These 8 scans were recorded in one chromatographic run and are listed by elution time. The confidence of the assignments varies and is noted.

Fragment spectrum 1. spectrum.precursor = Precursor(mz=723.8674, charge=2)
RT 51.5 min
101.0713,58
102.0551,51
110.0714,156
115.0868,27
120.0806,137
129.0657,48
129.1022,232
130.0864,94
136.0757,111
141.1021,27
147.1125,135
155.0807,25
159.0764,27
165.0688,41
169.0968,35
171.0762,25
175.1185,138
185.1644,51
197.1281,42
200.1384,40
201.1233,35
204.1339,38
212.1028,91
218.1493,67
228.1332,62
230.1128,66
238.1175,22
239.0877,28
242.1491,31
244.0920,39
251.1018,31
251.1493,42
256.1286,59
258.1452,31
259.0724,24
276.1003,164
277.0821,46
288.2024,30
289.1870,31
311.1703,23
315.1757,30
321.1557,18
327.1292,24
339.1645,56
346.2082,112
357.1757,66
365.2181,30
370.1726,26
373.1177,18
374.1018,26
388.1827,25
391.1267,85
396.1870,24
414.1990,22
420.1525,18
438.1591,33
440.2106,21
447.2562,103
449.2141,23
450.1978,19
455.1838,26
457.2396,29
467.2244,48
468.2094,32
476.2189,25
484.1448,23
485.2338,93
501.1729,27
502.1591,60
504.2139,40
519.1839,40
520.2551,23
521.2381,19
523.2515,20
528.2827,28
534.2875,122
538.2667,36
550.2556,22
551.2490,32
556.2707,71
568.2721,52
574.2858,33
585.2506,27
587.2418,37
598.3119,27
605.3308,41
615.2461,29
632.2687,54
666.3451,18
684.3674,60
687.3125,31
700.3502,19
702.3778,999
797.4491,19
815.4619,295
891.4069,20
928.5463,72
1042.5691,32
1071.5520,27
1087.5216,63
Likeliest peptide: GAM[Oxidation]QN[Deamidated]IIPASTGAAK [55%]; else GAM[Oxidation]Q[Deamidated]NIIPASTGAAK [45%]
Peaks accounted for (first sequence):
101.0713	a2+
129.0657	b2+
129.1022	y1-H2O+
130.0864	y1-NH3+
141.1021	internal PA-CO
147.1125	y1+
159.0764	internal AS
169.0968	internal PA
200.1384	y2-H2O+
201.1233	y2-NH3+
212.1028	b3-CH4SO+
218.1493	y2+
230.1128	internal TGA
238.1175	internal PAS-H2O
244.0920	internal QN[Deamidated]
256.1286	internal PAS
276.1003	b3+
289.1870	y3+
346.2082	y4+
357.1757	internal QN[Deamidated]I
391.1267	internal M[Oxidation]QN[Deamidated]
414.1990	internal PASTG
447.2562	y5+
485.2338	internal PASTGA
501.1729	b5-H2O+
502.1591	b5-NH3+
504.2139	internal M[Oxidation]QN[Deamidated]I
519.1839	b5+
534.2875	y6+
568.2721	b6-CH4SO+
605.3308	y7+
615.2461	b6-NH3+
632.2687	b6+
684.3674	y8-H2O+
702.3778	y8+
797.4491	y9-H2O+
815.4619	y9+
928.5463	y10+

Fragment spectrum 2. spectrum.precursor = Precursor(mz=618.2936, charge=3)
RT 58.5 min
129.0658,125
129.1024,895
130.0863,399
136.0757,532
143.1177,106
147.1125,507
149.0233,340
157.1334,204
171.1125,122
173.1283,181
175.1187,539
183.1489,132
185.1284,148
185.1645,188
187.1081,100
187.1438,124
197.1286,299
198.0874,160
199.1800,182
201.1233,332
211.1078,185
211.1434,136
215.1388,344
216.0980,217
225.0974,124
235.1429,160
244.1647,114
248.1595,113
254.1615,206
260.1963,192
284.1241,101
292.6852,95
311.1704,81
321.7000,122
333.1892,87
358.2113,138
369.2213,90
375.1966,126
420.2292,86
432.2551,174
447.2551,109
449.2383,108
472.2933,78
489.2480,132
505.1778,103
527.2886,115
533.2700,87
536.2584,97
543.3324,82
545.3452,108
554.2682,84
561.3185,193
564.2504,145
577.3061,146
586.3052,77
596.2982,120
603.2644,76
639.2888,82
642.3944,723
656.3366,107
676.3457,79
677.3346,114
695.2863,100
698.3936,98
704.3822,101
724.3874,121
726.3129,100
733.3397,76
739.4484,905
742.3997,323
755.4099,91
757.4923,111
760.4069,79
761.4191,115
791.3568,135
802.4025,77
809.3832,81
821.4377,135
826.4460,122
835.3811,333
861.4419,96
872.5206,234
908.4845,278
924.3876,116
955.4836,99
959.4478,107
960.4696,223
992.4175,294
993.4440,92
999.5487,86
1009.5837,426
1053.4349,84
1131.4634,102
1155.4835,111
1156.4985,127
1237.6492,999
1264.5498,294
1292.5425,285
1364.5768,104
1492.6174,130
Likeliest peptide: LN[Ammonia-loss]FSHGSHEYHAETIK [70%]
Peaks accounted for:
129.1024	y1-H2O+
130.0863	y1-NH3+
136.0757	imm. Y
147.1125	y1+
211.1078	b2+
260.1963	y2+
561.3185	y5+
564.2504	b5-H2O+
639.2888	b6+
726.3129	b7+
861.4419	y7+
992.4175	b9+
1155.4835	b10+
1264.5498	a11+
1292.5425	b11+
1492.6174	b13+

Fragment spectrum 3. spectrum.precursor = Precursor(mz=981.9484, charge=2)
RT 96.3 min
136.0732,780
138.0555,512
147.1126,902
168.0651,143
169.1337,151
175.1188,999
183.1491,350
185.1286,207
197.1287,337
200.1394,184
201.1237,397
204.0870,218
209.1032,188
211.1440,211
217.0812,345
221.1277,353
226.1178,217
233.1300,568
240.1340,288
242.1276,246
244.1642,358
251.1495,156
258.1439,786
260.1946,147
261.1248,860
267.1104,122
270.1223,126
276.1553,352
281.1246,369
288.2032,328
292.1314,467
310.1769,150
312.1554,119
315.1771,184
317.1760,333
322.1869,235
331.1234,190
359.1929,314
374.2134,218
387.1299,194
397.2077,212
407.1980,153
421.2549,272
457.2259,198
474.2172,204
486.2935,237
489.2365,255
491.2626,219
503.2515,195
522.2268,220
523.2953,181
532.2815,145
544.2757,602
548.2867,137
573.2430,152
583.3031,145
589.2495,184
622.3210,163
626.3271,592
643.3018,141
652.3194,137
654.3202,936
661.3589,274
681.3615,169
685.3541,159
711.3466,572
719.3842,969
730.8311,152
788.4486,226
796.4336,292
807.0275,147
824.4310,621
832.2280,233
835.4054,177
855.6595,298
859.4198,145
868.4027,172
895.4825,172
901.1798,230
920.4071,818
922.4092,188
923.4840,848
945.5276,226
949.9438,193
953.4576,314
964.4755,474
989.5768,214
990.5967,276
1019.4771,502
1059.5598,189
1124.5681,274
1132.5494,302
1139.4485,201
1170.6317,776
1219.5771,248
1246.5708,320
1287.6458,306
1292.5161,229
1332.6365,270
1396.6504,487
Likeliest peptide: no peptide assigned

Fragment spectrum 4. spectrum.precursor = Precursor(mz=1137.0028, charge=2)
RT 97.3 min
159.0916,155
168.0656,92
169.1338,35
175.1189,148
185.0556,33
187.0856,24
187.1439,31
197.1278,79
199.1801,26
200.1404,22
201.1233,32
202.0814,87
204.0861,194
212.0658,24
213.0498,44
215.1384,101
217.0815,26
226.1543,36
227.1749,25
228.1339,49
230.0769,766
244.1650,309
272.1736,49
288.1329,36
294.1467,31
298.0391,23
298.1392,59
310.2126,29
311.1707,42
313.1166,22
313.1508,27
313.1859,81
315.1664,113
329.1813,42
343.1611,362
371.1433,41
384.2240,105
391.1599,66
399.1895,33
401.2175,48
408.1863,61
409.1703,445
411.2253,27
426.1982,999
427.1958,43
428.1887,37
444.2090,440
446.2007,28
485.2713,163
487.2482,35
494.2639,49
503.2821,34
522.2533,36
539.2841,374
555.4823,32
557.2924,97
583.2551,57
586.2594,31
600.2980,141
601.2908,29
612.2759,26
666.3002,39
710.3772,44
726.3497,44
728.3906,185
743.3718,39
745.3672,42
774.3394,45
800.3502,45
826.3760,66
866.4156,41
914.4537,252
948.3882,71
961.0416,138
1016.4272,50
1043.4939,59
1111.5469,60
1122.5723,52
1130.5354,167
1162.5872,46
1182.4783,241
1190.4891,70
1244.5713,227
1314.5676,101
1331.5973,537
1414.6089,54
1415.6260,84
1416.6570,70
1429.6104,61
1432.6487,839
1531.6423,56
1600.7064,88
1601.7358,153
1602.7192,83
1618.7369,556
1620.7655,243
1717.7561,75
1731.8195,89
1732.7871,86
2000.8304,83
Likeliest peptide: DNLTLWTSNSEGEKDTAS[Phospho]PK [95%]
Peaks accounted for:
159.0916	imm. W
187.1439	internal LT-CO
197.1278	internal LT-H2O
200.1404	internal NL-CO
202.0814	a2+
212.0658	b2-H2O+
213.0498	b2-NH3+
215.1384	internal LT
217.0815	internal SE
226.1543	y2-H2O+
228.1339	internal NL
230.0769	b2+
244.1650	y2+
288.1329	internal WT
311.1707	internal NLT-H2O
313.1859	y3-H3PO4+
315.1664	a3+
329.1813	internal NLT
343.1611	b3+
384.2240	y4-H3PO4+
401.2175	internal TLW
426.1982	b4-H2O+
444.2090	b4+
485.2713	y5-H3PO4+
522.2533	y10-H3PO4++
539.2841	b5-H2O+
557.2924	b5+
600.2980	y6-H3PO4+
726.3497	b6-NH3+
728.3906	y7-H3PO4+
743.3718	b6+
826.3760	y7+
866.4156	y16-H3PO4++
914.4537	y9-H3PO4+
1043.4939	y10-H3PO4+
1130.5354	y11-H3PO4+
1244.5713	y12-H3PO4+
1331.5973	y13-H3PO4+
1432.6487	y14-H3PO4+
1618.7369	y15-H3PO4+
1731.8195	y16-H3PO4+

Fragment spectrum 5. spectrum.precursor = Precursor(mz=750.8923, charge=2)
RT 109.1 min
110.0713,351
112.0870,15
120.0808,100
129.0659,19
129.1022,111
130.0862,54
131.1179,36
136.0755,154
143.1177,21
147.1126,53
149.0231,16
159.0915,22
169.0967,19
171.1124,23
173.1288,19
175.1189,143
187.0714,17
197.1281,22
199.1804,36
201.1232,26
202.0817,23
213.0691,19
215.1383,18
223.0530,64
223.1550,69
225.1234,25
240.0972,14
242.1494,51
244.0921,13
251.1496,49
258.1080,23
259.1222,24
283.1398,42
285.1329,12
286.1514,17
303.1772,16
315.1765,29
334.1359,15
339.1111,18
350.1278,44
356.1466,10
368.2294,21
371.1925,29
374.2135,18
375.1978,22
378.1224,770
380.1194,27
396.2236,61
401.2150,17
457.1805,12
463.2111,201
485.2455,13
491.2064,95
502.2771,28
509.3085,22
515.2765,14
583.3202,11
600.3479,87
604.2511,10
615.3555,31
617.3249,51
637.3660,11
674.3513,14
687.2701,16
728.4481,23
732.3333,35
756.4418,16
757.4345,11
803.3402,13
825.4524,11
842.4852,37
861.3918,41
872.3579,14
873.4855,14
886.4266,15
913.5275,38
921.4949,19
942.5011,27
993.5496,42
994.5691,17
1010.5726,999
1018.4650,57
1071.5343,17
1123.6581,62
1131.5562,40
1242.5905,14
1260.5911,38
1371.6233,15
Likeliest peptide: C[Pyro-carbamidomethyl]PHLPANLIQAQR [70%]
Peaks accounted for:
110.0713	imm. H
112.0870	imm. R-NH3
169.0967	internal PA
175.1189	y1+
213.0691	a2+
223.0530	b2-H2O+
223.1550	internal HL-CO
242.1494	internal IQ
251.1496	internal HL
283.1398	internal PAN
286.1514	y2-NH3+
303.1772	y2+
350.1278	a3+
374.2135	y3+
378.1224	b3+
396.2236	internal LPAN
463.2111	a4+
485.2455	y4-NH3+
491.2064	b4+
502.2771	y4+
509.3085	internal PANLI
615.3555	y5+
637.3660	internal PANLIQ
728.4481	y6+
825.4524	y7-NH3+
842.4852	y7+
886.4266	b8+
913.5275	y8+
993.5496	y9-NH3+
1010.5726	y9+
1123.6581	y10+

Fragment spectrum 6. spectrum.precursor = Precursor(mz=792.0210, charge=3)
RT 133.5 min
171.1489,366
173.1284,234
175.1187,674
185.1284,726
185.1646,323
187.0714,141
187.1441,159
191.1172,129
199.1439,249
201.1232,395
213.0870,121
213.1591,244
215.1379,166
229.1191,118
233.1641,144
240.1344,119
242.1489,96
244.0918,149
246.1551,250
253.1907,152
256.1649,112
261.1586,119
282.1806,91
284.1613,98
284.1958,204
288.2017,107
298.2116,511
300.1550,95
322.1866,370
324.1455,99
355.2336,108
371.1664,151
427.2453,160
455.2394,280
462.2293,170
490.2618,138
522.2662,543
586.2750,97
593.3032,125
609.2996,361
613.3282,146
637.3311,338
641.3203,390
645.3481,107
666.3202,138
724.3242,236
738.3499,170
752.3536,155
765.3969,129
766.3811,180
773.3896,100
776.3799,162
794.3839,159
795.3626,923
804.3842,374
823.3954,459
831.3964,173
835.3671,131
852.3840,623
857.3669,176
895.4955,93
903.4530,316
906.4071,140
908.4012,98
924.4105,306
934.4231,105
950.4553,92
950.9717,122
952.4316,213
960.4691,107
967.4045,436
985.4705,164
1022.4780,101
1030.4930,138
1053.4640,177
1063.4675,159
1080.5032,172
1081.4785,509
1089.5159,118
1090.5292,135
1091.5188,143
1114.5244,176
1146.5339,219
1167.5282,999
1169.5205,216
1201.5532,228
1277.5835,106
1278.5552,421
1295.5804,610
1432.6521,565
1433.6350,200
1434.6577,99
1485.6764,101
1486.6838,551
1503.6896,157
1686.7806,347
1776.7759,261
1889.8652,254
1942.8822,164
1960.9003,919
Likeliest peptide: AFVHWYVGEGM[Oxidation]EEGEFTE[Methyl]AR [85%]
Peaks accounted for:
175.1187	y1+
191.1172	a2+
244.0918	internal GEG
246.1551	y2+
427.2453	a4+
455.2394	b4+
490.2618	y4+
586.2750	internal VHWY
613.3282	a5+
637.3311	y5+
641.3203	b5+
766.3811	y6+
804.3842	b6+
823.3954	y7+
903.4530	b7+
934.4231	y8-H2O+
952.4316	y8+
960.4691	b8+
1063.4675	y9-H2O+
1081.4785	y9+
1089.5159	b9+
1146.5339	b10+

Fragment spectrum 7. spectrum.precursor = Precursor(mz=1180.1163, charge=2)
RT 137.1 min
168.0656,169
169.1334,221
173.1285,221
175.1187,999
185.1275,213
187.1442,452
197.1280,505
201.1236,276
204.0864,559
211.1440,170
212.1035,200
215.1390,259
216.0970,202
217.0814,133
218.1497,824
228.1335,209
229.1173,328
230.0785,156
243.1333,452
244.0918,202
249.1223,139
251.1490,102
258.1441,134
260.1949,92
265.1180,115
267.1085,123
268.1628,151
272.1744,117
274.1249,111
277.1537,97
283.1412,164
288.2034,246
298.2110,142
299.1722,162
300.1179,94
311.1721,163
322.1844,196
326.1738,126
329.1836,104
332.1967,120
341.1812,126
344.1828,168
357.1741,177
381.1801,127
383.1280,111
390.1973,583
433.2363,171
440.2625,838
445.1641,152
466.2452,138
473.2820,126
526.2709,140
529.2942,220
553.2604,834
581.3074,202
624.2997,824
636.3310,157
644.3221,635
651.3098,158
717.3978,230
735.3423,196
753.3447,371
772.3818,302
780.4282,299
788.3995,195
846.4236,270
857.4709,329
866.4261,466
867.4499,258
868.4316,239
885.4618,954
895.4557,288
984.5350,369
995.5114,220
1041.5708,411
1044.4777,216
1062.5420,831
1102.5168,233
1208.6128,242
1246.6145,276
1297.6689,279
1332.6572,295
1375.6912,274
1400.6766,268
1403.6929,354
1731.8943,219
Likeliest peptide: KGTLEDQIVQANPVLEAYGN[Deamidated]AK [95%]
Peaks accounted for:
201.1236	y2-NH3+
218.1497	y2+
244.0918	internal GN[Deamidated]A
283.1412	internal ANP
299.1722	internal VQA
311.1721	internal NPV
344.1828	internal TLE
357.1741	internal DQI
390.1973	y4+
529.2942	b5+
553.2604	y5+
624.2997	y6+
644.3221	b6+
753.3447	y7+
772.3818	b7+
857.4709	a8+
866.4261	y8+
867.4499	b8-H2O+
868.4316	b8-NH3+
885.4618	b8+
895.4557	b17-NH3++
984.5350	b9+
1062.5420	y10+
1297.6689	b12+
1375.6912	y13+

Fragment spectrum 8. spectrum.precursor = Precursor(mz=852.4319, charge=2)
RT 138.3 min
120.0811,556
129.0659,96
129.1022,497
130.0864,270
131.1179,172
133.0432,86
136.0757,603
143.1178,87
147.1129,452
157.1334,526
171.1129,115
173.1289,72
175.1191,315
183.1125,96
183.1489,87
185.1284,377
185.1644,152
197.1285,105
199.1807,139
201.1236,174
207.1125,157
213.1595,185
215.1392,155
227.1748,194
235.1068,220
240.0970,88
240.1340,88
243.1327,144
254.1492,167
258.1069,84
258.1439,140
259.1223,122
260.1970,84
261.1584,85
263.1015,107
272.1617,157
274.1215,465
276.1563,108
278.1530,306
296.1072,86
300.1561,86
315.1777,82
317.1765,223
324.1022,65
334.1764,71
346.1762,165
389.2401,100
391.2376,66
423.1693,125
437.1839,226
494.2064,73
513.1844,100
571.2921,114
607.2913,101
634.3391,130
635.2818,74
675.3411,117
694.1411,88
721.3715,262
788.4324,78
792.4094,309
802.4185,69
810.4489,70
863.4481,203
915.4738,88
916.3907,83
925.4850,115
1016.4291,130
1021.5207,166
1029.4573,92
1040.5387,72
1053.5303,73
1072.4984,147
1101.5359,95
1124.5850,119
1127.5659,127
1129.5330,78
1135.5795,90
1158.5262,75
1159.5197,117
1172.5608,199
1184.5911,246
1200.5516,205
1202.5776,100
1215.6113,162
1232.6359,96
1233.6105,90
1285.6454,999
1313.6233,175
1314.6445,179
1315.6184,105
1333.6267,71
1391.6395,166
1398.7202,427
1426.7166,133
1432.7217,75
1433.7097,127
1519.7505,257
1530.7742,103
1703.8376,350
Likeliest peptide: AISFTGSTEVGQLIMK plus a sodium ion in place of a proton (+21.982 Da), site not determined [90%]
Peaks accounted for:
120.0811	imm. F
129.1022	y1-H2O+
130.0864	y1-NH3+
147.1129	y1+
157.1334	a2+
185.1284	b2+
254.1492	b3-H2O+
272.1617	b3+
278.1530	y2+
391.2376	y3+
916.3907	b9+
1040.5387	y9+
1072.4984	b11+
1127.5659	y10+
1172.5608	a12+
1184.5911	y11+
1200.5516	b12+
1285.6454	y12+
1313.6233	b13+
1398.7202	a14+
1426.7166	b14+
1432.7217	y13+
1519.7505	y14+

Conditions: organism=Schistosoma mansoni. The study maps the proteins of the esophagus and gut of adult Schistosoma mansoni to find vaccine candidates targeted by protective immunity. Dissected esophageal fragments and male heads were compared by shotgun proteomics with the posterior third of the male body, used as a reference proteome for relative quantification. The sample: material: male posterior third (back end); time: adult, 45 days after mouse infection; sex: male. Digested with trypsin.